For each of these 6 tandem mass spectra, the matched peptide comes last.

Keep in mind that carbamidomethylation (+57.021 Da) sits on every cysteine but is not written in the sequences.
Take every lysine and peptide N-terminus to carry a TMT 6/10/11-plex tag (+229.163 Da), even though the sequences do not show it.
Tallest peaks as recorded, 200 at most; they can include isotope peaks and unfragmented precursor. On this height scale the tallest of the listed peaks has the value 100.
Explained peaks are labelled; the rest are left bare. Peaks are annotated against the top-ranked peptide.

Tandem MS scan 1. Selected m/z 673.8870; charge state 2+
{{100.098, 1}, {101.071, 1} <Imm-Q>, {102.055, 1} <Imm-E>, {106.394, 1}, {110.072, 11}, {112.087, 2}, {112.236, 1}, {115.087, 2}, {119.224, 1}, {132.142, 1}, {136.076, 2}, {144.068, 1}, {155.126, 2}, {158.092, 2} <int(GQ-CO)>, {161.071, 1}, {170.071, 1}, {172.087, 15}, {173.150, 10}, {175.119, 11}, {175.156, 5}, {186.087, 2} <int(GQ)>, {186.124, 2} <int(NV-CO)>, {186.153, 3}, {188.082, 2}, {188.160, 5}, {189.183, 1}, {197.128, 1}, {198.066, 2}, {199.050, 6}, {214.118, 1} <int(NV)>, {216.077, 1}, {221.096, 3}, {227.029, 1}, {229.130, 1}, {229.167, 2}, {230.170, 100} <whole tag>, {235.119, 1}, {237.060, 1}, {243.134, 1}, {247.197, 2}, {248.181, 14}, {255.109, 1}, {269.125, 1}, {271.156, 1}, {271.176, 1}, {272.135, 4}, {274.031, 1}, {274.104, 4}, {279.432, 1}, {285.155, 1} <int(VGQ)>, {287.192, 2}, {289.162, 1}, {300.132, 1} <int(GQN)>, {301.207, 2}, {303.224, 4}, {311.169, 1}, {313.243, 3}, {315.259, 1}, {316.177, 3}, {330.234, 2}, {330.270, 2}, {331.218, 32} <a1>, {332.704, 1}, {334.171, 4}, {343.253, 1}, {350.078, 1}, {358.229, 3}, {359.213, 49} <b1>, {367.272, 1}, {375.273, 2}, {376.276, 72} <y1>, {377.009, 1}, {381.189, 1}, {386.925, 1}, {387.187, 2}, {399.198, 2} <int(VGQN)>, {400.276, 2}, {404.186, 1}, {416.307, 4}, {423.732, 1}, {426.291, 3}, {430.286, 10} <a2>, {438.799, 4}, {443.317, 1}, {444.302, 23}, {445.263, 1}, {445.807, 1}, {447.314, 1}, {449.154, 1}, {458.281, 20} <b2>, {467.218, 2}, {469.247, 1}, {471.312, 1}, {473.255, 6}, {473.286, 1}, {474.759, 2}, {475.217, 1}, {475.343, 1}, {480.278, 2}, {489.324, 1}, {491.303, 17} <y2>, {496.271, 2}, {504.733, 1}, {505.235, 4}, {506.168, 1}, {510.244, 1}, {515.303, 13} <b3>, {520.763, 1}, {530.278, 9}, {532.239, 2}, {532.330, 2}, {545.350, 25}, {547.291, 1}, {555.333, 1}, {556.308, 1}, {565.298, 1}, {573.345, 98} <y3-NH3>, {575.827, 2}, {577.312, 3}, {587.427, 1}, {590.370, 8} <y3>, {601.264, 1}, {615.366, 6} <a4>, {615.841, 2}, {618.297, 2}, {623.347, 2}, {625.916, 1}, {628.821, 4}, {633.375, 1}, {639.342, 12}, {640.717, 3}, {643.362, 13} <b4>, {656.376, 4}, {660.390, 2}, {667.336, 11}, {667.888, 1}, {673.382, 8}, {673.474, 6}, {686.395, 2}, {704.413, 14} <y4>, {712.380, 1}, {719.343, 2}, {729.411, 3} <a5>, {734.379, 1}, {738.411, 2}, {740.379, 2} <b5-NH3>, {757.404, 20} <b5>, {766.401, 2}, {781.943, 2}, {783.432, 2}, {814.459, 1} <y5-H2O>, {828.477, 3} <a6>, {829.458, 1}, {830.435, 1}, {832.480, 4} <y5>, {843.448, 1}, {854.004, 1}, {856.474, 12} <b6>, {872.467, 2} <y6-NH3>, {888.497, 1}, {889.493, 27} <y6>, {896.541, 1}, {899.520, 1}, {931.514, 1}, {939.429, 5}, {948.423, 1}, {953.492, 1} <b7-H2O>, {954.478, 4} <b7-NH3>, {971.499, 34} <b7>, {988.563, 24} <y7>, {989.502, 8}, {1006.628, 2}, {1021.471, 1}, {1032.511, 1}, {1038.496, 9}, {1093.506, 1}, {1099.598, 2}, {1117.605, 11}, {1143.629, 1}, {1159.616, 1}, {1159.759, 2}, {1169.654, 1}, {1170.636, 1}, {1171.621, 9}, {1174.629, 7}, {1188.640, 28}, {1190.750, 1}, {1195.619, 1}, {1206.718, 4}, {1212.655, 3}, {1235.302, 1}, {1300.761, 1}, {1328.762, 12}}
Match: EVGQNVDK
Conf.: 99%

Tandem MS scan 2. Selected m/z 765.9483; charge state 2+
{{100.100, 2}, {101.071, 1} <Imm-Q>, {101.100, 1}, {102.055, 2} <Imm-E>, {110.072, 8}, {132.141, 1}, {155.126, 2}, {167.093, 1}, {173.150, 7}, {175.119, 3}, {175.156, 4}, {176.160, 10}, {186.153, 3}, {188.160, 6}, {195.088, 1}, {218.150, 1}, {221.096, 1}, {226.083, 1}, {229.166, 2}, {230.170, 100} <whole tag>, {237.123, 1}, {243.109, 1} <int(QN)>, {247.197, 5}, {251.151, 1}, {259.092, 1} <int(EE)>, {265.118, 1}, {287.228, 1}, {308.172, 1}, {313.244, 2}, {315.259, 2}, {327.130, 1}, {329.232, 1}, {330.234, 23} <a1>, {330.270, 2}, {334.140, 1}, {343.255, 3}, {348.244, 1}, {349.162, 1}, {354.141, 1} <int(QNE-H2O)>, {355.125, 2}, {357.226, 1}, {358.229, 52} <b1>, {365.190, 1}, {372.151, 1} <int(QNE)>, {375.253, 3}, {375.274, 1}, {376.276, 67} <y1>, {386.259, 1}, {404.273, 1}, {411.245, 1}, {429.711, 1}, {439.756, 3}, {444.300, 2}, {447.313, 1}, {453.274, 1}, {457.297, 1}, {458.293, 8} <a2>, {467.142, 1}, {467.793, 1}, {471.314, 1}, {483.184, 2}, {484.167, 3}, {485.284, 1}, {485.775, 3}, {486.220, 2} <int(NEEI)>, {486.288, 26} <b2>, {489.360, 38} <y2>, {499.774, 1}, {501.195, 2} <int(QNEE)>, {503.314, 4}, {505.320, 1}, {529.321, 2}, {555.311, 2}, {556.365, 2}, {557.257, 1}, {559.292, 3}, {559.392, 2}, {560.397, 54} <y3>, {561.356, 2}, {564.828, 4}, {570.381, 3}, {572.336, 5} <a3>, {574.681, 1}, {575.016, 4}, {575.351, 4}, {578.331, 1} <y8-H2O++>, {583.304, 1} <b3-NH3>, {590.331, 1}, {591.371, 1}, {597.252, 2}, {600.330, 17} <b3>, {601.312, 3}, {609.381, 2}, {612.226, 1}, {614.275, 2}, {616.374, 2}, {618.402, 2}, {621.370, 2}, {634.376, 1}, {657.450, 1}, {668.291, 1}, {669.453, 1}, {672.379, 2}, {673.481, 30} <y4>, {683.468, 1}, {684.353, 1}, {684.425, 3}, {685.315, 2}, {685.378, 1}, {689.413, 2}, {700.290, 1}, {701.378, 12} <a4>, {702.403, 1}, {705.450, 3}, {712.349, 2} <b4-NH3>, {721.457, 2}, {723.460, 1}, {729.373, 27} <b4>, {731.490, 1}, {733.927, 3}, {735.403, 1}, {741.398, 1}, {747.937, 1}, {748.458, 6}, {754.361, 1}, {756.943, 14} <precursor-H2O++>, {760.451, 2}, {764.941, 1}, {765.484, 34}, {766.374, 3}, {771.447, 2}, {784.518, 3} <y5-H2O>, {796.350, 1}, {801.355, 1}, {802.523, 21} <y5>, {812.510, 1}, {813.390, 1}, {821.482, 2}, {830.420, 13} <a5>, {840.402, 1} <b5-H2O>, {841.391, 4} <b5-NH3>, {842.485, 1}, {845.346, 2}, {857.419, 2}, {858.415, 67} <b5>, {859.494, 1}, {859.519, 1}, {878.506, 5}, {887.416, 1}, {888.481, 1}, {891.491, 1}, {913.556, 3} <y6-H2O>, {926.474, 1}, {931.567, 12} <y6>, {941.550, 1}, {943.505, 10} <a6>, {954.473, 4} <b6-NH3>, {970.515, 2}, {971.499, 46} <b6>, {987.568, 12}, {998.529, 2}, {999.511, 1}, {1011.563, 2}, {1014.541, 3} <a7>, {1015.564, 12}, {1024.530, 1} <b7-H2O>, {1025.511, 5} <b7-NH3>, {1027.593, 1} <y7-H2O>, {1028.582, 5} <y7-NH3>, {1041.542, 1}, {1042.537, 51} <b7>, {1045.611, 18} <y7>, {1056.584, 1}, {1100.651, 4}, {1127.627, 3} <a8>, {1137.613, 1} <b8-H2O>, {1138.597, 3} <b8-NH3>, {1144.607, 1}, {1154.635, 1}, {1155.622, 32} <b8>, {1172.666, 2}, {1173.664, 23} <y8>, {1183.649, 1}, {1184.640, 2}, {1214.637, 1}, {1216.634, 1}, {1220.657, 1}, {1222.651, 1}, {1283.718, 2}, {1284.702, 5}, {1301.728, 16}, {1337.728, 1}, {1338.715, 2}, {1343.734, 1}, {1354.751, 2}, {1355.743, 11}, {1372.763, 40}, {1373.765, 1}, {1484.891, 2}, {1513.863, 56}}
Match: QQNEEIALK
Conf.: 99%

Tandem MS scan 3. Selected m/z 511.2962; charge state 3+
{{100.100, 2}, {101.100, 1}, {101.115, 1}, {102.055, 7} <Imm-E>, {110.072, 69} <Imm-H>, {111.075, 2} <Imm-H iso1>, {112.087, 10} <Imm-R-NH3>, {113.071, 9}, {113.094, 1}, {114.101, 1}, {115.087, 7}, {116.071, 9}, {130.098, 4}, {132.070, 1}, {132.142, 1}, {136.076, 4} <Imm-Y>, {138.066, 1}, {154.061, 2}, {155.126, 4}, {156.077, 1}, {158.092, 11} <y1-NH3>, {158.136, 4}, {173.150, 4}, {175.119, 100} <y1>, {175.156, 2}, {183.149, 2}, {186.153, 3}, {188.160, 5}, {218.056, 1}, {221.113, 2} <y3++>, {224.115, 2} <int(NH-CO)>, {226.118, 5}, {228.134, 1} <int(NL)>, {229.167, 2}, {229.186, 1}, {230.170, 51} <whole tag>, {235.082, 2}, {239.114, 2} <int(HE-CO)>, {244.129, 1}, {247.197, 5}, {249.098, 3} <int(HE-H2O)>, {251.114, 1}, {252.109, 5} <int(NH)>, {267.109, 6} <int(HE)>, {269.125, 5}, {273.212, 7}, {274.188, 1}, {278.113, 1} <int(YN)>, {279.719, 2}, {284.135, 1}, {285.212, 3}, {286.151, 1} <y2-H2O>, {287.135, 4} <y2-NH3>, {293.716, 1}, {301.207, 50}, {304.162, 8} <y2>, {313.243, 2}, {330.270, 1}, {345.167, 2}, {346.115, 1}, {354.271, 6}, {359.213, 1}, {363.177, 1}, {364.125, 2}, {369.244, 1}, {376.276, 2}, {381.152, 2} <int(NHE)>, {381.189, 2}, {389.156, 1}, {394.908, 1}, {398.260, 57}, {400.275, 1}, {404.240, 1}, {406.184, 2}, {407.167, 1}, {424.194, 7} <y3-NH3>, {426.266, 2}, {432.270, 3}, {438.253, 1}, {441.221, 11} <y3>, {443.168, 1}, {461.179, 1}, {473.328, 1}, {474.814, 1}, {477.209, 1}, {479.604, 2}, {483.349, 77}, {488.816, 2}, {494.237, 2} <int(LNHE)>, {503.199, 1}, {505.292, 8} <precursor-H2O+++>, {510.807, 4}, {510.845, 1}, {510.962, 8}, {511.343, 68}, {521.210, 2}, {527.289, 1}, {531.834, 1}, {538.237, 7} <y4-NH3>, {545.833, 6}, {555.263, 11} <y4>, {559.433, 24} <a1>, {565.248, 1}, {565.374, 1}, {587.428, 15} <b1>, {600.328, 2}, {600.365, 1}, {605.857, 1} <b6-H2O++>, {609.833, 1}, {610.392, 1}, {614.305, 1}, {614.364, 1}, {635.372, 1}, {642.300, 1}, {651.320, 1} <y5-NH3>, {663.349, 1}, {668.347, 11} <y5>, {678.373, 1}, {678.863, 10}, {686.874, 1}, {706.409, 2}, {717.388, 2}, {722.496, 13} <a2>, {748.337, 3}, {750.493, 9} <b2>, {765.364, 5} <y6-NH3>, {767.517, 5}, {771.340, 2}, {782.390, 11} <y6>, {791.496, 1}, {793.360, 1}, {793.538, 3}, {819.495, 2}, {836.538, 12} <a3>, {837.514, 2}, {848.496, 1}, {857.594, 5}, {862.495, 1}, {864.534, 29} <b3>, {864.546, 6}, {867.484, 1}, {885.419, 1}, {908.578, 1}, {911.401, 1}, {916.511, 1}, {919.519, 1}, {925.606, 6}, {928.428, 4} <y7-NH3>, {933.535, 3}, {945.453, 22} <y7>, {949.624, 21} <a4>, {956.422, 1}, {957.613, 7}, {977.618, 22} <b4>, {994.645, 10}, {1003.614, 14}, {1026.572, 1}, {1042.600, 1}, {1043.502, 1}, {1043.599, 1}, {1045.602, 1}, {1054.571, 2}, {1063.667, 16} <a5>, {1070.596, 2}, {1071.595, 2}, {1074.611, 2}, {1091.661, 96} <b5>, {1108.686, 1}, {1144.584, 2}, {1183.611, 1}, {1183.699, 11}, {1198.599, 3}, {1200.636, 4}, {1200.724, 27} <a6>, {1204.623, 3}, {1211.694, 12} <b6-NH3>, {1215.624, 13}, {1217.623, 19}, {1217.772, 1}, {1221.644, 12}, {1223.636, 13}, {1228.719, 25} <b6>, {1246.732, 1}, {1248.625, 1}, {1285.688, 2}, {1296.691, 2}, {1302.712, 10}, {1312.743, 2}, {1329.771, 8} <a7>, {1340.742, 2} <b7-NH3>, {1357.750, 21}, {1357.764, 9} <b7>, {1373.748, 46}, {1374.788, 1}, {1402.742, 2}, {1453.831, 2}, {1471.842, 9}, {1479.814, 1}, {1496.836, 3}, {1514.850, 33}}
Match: KYNLNHER
Conf.: 99%

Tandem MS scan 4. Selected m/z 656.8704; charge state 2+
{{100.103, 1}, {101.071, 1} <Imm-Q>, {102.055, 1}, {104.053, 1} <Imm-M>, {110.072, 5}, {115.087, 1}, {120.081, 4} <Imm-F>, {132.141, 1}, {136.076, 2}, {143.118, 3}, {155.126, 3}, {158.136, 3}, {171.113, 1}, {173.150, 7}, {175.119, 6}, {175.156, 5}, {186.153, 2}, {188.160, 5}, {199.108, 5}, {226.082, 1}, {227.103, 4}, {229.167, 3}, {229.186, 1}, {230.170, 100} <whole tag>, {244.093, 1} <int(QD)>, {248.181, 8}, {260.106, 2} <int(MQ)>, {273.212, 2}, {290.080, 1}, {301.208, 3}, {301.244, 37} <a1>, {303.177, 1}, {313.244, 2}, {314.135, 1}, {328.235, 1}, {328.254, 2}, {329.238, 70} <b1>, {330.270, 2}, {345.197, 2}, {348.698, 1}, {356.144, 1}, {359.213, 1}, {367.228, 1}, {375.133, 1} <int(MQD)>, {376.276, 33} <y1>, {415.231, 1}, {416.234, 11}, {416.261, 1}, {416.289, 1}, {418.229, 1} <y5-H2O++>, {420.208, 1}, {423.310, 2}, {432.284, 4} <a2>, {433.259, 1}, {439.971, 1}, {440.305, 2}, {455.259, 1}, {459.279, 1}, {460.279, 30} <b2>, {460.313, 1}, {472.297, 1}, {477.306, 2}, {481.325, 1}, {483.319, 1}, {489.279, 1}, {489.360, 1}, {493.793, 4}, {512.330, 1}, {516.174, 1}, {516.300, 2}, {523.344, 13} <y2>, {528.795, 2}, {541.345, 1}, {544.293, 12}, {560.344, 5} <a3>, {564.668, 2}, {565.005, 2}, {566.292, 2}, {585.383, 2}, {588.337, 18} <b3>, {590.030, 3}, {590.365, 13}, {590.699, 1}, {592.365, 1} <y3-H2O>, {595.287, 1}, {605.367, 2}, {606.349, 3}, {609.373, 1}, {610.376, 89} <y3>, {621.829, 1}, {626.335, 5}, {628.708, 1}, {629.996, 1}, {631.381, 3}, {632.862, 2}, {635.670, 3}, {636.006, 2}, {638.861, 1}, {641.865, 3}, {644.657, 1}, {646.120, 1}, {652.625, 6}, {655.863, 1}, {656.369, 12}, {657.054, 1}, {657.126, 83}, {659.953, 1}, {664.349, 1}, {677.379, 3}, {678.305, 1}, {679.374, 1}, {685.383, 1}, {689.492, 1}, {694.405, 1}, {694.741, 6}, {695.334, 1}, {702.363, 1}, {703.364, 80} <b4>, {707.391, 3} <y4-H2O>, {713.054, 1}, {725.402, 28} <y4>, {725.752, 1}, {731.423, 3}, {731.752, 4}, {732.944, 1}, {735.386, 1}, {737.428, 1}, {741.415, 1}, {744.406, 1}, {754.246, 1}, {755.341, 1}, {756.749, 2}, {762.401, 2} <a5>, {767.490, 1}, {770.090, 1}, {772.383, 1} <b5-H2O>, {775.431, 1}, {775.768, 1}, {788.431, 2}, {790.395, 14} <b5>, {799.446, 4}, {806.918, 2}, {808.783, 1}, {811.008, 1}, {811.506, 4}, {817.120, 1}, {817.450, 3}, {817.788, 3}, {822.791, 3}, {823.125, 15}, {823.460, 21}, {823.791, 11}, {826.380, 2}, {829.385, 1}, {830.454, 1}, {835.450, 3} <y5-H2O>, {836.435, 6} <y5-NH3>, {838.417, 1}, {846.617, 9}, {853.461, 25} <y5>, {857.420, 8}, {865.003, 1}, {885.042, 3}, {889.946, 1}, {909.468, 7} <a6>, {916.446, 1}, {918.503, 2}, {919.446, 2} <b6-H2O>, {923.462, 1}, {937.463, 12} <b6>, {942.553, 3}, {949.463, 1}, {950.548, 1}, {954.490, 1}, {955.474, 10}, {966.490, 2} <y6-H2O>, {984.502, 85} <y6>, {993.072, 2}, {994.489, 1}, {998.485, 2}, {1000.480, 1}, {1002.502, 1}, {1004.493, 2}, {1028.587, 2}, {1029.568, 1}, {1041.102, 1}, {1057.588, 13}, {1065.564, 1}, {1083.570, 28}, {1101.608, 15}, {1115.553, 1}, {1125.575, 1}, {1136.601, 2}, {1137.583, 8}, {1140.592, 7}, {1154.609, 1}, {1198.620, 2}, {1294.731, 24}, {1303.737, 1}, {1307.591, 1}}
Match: VMQDSFK
Conf.: 99%

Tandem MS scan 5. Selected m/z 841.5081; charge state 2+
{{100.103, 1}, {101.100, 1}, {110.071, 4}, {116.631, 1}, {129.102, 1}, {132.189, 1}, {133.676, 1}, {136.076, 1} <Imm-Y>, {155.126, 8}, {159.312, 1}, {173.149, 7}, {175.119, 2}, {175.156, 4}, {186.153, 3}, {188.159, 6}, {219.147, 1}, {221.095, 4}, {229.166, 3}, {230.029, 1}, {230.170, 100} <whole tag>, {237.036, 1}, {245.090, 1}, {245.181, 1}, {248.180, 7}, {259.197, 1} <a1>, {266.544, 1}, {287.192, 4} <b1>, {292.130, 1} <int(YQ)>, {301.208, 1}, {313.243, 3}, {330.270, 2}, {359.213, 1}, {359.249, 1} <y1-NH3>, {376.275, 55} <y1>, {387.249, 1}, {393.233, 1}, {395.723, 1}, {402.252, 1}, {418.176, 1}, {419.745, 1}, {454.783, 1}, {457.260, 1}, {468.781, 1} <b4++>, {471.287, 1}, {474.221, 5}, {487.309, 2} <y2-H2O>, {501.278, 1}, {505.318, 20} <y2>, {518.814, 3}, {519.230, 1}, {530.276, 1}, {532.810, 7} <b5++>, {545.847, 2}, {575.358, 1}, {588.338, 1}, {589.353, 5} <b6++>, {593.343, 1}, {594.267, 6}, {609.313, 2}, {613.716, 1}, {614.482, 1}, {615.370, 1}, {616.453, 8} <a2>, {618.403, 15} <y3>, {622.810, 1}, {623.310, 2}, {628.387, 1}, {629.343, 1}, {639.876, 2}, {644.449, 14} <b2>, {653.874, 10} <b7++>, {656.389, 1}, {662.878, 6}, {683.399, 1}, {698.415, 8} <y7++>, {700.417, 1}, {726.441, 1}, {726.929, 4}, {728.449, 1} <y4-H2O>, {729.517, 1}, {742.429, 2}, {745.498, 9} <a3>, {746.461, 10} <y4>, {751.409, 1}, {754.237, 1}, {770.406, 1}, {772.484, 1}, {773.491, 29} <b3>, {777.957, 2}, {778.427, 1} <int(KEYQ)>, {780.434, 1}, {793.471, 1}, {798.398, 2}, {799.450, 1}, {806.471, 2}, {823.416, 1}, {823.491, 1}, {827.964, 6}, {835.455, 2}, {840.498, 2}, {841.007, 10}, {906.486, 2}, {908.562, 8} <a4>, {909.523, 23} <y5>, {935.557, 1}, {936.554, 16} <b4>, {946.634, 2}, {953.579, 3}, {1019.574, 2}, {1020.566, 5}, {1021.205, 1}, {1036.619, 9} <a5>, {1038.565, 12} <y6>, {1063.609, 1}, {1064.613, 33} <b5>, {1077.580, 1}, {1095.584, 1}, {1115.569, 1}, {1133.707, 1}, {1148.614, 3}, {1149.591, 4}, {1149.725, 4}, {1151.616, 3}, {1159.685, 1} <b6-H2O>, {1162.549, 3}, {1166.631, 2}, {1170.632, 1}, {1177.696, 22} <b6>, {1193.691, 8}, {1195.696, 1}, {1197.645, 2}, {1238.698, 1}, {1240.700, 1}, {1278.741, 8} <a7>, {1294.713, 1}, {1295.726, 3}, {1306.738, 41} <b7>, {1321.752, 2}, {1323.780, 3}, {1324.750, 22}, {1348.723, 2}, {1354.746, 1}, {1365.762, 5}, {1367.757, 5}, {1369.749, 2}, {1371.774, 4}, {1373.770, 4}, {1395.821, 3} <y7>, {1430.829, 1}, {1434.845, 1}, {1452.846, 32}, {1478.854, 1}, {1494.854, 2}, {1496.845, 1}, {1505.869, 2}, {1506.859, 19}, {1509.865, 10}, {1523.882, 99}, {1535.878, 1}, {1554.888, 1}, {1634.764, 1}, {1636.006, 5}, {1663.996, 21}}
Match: GKEYQLEK
Conf.: 99%

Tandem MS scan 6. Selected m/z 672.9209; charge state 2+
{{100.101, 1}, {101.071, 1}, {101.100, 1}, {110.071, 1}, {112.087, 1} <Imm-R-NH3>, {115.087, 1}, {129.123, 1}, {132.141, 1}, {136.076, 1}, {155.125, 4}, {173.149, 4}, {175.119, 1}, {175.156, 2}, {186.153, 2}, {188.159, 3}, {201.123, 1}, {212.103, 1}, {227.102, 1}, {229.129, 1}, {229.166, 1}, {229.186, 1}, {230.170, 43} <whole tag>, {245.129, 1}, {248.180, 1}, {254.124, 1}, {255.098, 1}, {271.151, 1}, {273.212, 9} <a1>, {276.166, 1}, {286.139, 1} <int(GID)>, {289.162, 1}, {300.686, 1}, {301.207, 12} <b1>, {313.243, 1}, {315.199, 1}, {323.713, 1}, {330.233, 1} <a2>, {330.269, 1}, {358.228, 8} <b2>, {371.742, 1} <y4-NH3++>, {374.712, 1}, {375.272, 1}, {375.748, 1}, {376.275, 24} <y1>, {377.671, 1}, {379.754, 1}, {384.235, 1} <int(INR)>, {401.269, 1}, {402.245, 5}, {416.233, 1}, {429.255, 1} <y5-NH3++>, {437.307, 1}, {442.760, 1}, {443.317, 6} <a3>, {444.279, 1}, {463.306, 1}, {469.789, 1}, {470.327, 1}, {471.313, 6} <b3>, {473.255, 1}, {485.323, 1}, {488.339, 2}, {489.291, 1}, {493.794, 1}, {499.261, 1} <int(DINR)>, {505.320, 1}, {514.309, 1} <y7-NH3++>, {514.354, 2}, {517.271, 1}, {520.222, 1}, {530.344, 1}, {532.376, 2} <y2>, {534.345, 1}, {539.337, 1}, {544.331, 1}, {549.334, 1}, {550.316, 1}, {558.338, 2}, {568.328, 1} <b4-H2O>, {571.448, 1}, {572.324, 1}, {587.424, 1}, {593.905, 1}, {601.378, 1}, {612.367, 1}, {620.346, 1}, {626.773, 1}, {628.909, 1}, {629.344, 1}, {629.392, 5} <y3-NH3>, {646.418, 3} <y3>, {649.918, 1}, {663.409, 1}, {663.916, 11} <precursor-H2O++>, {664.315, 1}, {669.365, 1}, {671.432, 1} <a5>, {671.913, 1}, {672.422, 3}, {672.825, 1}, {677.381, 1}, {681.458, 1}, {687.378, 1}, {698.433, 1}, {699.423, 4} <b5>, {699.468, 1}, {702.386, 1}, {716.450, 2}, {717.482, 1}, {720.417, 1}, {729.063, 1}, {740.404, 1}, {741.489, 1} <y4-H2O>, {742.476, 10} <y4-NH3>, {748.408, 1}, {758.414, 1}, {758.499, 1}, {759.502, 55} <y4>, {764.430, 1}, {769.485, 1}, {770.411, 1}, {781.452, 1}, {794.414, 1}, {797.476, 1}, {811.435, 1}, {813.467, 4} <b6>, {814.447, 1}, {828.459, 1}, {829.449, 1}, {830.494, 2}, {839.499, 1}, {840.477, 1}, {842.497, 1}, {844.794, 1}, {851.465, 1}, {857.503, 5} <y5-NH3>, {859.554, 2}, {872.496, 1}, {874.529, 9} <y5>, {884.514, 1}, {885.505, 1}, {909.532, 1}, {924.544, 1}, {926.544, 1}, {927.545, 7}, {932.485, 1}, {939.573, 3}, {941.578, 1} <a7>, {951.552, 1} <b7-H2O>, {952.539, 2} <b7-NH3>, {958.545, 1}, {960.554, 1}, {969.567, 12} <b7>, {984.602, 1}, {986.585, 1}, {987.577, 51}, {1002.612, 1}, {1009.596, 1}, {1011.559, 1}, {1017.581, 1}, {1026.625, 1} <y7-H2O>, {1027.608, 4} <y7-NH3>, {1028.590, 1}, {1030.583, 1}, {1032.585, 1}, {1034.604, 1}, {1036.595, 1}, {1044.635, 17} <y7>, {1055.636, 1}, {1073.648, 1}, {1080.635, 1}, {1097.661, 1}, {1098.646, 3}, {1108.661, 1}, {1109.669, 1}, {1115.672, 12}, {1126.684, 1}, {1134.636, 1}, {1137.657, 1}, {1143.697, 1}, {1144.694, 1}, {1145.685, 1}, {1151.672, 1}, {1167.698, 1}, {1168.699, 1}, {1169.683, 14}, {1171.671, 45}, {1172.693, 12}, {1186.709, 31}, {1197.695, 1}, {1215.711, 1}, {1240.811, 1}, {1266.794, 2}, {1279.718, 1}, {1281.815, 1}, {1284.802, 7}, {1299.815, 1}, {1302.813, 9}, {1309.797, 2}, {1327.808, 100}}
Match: AGIDINRK
Conf.: 99%

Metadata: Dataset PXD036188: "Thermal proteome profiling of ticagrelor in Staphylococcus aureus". Organism: Staphylococcus aureus. The proteins had been digested by trypsin. Run on Q Exactive.